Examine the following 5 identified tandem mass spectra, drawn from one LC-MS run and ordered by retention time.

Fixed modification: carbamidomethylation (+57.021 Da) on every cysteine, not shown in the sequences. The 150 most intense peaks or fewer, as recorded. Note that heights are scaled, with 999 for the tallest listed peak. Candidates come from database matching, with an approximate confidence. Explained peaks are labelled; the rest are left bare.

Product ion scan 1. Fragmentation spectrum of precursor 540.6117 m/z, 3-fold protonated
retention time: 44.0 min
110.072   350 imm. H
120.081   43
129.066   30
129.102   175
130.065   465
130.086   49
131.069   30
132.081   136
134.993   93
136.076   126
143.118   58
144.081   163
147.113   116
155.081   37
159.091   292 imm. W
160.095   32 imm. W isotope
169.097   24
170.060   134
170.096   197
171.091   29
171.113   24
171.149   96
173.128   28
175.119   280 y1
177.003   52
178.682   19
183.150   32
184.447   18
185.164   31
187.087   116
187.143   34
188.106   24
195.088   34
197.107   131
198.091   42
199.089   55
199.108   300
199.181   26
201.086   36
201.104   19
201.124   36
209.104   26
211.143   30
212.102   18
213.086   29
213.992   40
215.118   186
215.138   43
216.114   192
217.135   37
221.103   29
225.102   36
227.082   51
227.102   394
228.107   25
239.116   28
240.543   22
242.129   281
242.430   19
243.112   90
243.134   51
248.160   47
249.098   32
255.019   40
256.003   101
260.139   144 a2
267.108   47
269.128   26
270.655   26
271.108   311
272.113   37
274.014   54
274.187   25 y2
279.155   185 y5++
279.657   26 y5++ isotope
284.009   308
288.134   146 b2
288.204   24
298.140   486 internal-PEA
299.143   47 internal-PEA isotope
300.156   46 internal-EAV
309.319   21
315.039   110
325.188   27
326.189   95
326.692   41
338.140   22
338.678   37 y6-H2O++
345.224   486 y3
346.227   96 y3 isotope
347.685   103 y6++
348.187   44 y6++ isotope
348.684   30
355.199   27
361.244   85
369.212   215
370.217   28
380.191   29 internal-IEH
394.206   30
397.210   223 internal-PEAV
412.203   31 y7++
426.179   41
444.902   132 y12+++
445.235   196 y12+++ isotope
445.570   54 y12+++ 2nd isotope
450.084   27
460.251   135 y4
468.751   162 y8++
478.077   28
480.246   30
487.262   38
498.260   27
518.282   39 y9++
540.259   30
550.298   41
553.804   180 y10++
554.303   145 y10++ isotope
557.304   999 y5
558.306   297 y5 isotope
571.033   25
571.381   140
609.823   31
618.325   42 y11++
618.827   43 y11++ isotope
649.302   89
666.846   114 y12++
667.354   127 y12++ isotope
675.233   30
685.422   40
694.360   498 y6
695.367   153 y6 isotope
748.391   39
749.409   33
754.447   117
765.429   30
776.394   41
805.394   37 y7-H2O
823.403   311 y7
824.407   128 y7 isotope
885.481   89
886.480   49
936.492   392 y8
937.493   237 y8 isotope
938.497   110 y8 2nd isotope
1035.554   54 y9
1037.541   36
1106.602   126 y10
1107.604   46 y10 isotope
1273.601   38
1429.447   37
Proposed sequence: WTPEAVIEHPDAVR
How sure: confident, 99%
Chemical formula: C73H110N20O22; From protein: S-methylmethionine--homocysteine S-methyltransferase BHMT2 (BHMT2, Q9H2M3); Position in protein: 44-57

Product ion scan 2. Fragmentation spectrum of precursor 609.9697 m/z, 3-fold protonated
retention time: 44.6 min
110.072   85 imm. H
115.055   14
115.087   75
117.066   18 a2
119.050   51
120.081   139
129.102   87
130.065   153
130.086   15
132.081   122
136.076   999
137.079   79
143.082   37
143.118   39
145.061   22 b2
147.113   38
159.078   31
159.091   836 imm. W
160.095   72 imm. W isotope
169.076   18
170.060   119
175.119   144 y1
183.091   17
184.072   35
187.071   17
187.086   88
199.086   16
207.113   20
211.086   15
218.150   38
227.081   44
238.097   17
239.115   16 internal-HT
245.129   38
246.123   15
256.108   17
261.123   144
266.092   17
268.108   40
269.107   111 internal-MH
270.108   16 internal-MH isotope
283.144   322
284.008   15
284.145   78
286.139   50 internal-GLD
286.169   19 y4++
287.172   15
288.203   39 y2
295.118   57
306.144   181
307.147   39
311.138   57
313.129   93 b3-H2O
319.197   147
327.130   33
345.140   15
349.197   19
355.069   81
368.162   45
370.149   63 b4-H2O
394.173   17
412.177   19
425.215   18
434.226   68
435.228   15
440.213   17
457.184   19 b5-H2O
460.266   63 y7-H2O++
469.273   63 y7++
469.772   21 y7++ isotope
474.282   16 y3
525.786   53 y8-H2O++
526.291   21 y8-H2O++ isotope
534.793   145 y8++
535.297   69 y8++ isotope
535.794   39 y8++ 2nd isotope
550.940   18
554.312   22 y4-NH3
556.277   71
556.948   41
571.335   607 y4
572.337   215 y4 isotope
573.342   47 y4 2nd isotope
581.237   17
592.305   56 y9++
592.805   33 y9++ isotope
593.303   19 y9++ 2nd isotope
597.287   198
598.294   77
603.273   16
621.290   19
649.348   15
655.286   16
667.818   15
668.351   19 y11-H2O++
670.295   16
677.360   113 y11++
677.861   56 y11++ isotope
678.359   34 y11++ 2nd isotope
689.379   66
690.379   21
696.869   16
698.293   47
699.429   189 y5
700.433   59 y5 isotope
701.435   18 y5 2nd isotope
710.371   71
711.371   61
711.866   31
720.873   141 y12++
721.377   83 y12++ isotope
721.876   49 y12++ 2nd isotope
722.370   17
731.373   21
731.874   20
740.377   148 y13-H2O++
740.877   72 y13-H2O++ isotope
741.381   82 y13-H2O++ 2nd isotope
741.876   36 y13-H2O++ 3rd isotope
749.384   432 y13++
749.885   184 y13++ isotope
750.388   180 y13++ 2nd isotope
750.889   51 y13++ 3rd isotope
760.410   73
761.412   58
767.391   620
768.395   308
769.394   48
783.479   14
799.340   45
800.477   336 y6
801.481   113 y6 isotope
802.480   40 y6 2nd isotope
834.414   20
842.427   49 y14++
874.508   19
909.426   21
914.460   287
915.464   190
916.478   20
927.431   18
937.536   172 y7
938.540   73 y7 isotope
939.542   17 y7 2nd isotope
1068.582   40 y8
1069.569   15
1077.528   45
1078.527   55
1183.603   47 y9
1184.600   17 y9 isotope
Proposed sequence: GSWGSGLDMHTKPWIR
How sure: confident, 99%
Chemical formula: C82H122N24O22S; From protein: S-methylmethionine--homocysteine S-methyltransferase BHMT2 (BHMT2, Q9H2M3); Position in protein: 320-335

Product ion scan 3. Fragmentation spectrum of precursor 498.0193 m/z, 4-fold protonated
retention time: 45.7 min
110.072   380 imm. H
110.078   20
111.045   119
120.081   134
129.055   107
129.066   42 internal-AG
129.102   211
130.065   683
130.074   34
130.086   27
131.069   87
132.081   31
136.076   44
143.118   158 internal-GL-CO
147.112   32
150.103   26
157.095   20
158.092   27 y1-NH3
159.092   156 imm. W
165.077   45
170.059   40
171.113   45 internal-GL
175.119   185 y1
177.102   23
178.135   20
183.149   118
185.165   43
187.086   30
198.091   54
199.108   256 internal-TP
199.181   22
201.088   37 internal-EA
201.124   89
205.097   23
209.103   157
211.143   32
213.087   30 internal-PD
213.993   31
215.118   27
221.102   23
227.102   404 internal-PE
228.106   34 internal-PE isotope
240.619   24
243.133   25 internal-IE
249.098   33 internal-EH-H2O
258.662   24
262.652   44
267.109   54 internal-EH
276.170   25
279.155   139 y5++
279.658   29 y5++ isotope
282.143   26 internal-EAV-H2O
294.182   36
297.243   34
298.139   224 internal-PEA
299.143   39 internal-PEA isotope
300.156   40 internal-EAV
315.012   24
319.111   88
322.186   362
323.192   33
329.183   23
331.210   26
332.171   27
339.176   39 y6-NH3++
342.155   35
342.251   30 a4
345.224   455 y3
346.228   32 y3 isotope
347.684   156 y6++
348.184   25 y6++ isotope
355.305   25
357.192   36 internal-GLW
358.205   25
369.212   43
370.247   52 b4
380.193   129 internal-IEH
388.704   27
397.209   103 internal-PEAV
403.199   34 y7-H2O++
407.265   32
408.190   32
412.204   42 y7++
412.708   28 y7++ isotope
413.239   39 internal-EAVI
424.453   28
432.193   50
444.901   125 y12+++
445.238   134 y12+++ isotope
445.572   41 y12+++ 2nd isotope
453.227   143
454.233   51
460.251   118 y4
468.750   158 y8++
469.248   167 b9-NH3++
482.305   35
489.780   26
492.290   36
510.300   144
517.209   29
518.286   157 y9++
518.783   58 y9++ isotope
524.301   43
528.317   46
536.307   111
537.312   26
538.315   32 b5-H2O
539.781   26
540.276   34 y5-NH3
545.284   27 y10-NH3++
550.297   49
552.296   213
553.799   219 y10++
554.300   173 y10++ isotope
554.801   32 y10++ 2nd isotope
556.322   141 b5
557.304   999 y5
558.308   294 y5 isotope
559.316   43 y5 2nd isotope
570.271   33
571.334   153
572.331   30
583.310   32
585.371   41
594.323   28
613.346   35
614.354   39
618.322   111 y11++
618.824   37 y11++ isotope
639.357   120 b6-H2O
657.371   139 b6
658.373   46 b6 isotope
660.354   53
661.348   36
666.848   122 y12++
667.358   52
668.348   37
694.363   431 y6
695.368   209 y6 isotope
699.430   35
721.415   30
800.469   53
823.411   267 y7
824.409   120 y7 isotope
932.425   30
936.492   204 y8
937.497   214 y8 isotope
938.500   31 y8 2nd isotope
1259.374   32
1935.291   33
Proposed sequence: KAGLWTPEAVIEHPDAVR
How sure: confident, 99%
Chemical formula: C90H141N25O26; From protein: S-methylmethionine--homocysteine S-methyltransferase BHMT2 (BHMT2, Q9H2M3); Position in protein: 40-57

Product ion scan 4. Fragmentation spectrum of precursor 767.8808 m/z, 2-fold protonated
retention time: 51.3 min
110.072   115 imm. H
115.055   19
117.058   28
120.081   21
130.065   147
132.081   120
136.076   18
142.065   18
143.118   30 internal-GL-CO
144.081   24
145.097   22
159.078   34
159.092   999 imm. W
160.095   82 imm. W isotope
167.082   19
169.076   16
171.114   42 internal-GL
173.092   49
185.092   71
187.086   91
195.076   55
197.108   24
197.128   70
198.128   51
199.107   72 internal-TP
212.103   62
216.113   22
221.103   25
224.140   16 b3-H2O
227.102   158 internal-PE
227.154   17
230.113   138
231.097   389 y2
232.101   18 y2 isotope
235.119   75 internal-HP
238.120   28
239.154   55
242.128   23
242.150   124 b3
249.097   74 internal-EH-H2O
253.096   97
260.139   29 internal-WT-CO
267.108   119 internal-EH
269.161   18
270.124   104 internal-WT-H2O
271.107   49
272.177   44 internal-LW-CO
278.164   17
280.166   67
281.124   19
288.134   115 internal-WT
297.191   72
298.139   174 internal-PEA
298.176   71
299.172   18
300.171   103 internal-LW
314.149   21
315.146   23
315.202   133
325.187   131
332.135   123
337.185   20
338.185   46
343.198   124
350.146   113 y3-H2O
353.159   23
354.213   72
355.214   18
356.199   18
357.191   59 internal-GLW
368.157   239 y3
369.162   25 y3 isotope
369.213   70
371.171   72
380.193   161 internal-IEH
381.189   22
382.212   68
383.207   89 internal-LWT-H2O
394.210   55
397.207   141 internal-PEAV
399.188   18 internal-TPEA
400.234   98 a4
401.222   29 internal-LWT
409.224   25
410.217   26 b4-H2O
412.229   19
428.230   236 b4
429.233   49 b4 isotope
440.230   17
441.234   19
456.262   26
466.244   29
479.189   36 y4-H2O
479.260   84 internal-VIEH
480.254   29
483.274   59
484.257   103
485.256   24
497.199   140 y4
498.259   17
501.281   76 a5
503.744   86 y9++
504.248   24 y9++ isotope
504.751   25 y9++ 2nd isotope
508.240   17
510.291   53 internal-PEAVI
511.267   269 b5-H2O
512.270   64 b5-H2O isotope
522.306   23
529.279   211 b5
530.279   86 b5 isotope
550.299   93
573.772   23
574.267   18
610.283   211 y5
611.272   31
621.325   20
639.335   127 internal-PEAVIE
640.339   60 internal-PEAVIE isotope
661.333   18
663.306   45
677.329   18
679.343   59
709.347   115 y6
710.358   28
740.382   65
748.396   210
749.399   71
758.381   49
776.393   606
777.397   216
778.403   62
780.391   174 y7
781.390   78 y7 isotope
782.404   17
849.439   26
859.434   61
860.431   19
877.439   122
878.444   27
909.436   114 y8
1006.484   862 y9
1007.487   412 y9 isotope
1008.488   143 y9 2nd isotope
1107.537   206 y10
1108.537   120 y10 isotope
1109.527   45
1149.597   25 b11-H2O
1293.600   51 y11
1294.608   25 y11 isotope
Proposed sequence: AGLWTPEAVIEHPD
How sure: confident, 99%
Chemical formula: C70H103N17O22; From protein: S-methylmethionine--homocysteine S-methyltransferase BHMT2 (BHMT2, Q9H2M3); Position in protein: 41-54

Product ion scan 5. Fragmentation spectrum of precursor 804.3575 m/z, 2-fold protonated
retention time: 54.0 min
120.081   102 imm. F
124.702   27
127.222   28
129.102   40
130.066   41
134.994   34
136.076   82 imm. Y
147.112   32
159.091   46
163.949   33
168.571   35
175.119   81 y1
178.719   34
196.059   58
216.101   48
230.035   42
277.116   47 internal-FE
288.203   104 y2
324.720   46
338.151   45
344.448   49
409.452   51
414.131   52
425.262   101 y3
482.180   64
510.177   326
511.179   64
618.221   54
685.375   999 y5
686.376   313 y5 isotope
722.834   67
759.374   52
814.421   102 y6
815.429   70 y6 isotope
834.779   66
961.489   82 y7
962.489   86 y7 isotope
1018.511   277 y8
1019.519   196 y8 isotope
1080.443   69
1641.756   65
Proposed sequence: (ac)-IGGCCGFEPYHIR
How sure: confident, 99%
Chemical formula: C70H102N20O20S2

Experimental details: The sample was sourced from Homo sapiens. MS2 fragmentation method: HCD.